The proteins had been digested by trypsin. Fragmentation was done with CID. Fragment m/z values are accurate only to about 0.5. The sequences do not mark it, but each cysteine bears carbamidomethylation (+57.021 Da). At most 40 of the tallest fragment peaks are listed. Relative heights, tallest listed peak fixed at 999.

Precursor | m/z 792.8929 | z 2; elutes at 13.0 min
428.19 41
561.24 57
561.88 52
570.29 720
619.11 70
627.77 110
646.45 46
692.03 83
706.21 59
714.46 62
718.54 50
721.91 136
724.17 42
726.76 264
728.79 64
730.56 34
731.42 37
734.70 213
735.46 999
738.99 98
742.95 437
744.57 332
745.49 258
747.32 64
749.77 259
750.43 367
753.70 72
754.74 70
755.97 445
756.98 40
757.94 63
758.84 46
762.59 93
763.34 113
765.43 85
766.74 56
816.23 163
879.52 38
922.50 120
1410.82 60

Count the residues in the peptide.
14 residues in total.

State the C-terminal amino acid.
R = arginine.

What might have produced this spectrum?
DSKDSLHANTANRR, secure

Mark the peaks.
  570.29 y10 2+
  627.77 y11 2+ or b12 2+
  646.45 b6
  692.03 y12 2+
  714.46 y6-NH3
  731.42 y6
  735.46 y13 2+
  765.43 b7-H2O
  922.50 y8-NH3
  1410.82 b13

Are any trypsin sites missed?
2 skipped, after K3 and R13.